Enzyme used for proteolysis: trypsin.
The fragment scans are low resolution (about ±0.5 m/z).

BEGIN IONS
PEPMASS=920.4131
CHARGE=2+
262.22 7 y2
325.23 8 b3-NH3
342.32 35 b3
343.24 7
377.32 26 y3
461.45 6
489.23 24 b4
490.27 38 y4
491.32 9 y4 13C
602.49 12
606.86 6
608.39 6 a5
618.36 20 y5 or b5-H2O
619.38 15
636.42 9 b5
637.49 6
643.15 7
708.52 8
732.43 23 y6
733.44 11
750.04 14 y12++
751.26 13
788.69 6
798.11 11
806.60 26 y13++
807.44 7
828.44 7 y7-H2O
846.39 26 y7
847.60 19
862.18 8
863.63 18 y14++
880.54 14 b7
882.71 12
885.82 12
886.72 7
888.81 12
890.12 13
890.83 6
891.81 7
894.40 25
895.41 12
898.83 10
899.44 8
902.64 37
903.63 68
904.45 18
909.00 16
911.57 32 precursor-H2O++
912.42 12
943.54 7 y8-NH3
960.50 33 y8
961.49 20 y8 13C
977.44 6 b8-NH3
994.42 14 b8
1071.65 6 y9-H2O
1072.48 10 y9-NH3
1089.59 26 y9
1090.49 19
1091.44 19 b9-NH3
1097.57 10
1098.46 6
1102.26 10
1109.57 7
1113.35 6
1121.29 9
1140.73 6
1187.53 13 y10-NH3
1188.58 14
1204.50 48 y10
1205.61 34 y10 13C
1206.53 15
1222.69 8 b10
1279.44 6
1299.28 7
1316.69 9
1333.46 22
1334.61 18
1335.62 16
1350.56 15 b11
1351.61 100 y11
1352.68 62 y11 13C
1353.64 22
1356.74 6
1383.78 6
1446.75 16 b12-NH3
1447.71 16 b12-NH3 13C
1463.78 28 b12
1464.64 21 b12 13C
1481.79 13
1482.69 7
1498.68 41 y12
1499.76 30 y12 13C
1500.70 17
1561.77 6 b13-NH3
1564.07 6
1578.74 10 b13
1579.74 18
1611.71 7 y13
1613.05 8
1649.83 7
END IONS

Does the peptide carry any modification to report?
No modification to report.

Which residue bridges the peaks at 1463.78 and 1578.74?
Difference 114.96, in line with aspartate (D) (residue mass 115.03).

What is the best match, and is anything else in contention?
NNLFFDENNNQIDSR
Conf.: very strong

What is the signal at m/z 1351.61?
The peak at m/z 1351.61 is the ion y11, which here means the last 11 residues (FDENNNQIDSR), charge 1+.

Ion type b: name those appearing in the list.
b3, b4, b5, b7, b8, b10, b11, b12 and b13.